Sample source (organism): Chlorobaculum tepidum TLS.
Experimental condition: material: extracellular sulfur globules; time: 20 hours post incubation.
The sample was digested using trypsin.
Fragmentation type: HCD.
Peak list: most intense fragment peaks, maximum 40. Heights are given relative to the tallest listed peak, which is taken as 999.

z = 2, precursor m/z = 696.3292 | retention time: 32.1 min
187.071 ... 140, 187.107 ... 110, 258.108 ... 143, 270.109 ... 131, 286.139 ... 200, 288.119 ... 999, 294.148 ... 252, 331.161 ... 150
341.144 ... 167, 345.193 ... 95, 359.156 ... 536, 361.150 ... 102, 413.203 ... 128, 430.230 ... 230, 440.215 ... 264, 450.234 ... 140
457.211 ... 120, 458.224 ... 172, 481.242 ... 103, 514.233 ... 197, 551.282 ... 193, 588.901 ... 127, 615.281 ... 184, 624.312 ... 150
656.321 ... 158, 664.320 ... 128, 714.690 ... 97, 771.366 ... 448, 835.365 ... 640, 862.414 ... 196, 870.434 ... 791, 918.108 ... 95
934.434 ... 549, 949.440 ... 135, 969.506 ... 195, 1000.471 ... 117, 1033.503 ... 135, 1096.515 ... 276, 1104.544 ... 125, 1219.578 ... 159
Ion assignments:
187.07  int. AD
258.11  int. ADA
270.11  b3-H2O
286.14  int. DAV
288.12  b3
294.15  y2
331.16  a4
341.14  b4-H2O
359.16  b4
430.23  a5
440.22  b5-H2O
450.23  y4-CH4SO
457.21  y3
458.22  b5
514.23  y4
551.28  y5-CH4SO
615.28  y5
771.37  y7-CH4SO
835.37  y7
870.43  y8-CH4SO
934.43  y8
969.51  y9-CH4SO
1033.50  y9
1104.54  y10
Sequence: TADAVVGYTGYM[Oxidation]K
ID confidence: very high
Also possible: n/a
Modifications: oxidation on M12; Mass error: -0.0 ppm; Share of listed intensity explained: 77%; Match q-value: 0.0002; Organism: Chlorobaculum tepidum; Observed mass: 1390.644 Da